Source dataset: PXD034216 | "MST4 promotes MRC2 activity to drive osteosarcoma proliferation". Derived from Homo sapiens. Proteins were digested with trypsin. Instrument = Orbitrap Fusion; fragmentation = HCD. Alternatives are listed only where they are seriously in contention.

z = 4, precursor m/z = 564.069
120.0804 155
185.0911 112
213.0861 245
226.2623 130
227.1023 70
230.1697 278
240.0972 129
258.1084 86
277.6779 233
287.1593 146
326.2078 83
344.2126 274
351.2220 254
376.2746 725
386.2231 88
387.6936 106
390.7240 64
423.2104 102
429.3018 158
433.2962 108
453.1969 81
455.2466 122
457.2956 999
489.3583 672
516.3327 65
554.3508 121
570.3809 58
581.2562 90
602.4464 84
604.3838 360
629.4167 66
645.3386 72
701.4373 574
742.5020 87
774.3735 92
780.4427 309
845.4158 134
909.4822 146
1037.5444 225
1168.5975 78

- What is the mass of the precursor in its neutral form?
  M = (m/z − 1.00728) × 4 = 2252.247 Da.

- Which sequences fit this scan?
  [+229.1629]-NLPPEEQMISALPDIK[+229.1629]
How sure: confident, 99%
Other candidates: nothing close

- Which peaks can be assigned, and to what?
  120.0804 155 n/a
185.0911 112 internal PD-CO
213.0861 245 internal PD
226.2623 130 n/a
227.1023 70 internal PE
230.1697 278 intact tag
240.0972 129 internal EQ-H2O
258.1084 86 internal EQ
277.6779 233 n/a
287.1593 146 n/a
326.2078 83 n/a
344.2126 274 b1
351.2220 254 y4^2+
376.2746 725 y1
386.2231 88 n/a
387.6936 106 n/a
390.7240 64 n/a
423.2104 102 n/a
429.3018 158 a2
433.2962 108 n/a
453.1969 81 internal PPEE
455.2466 122 n/a
457.2956 999 b2
489.3583 672 y2
516.3327 65 n/a
554.3508 121 b3
570.3809 58 n/a
581.2562 90 internal PPEEQ
602.4464 84 n/a
604.3838 360 y3
629.4167 66 n/a
645.3386 72 n/a
701.4373 574 y4
742.5020 87 n/a
774.3735 92 n/a
780.4427 309 b5
845.4158 134 n/a
909.4822 146 b6
1037.5444 225 b7
1168.5975 78 n/a

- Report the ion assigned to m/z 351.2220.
  You are looking at y4^2+ at m/z 351.2220, which corresponds to the last 4 residues (PDIK), charge 2+.

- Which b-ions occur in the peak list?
  b1, b2, b3, b5, b6 and b7.

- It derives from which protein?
  Protein phosphatase 1G (PPM1G, O15355), residues 410 to 425.